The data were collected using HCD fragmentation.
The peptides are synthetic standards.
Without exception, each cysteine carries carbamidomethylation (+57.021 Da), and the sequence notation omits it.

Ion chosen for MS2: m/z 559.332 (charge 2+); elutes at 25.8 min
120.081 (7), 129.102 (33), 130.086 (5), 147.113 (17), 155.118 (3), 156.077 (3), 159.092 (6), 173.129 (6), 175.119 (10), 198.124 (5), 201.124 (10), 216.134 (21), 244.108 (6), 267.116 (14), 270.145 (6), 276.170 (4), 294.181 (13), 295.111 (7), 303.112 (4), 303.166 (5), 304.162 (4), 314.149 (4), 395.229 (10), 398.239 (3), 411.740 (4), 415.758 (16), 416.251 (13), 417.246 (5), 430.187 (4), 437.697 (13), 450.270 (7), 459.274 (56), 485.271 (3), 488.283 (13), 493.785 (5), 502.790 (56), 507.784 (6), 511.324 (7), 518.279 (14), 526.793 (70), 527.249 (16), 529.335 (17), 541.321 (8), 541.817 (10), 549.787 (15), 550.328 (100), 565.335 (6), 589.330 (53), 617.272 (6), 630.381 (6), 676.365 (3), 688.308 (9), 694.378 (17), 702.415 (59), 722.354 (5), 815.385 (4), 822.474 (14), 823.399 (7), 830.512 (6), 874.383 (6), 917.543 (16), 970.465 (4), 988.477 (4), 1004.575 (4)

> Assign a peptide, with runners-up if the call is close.
LSSKLTALER (high, 99%)

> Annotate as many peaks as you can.
* 550.328 = precursor-H2O^2+
* 702.415 = y6
* 459.274 = y8^2+
* 502.790 = y9^2+
* 589.330 = y5
* 216.134 = SK internal
* 529.335 = b5
* 917.543 = y8
* 415.758 = y7^2+
* 488.283 = y4
* 416.251 = b4
* 175.119 = y1
* 201.124 = b2
* 511.324 = b5-H2O
* 450.270 = y8-H2O^2+
* 830.512 = y7
* 173.129 = a2
* 270.145 = b3-H2O
* 630.381 = b6
* 303.166 = SSK internal
* 417.246 = y3
* 198.124 = SK-H2O internal
* 493.785 = y9-H2O^2+
* 304.162 = y2
* 1004.575 = y9
* 398.239 = b4-H2O

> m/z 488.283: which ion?
The peak at m/z 488.283 is the ion y4, which here means the last 4 residues (ALER), charge 1+.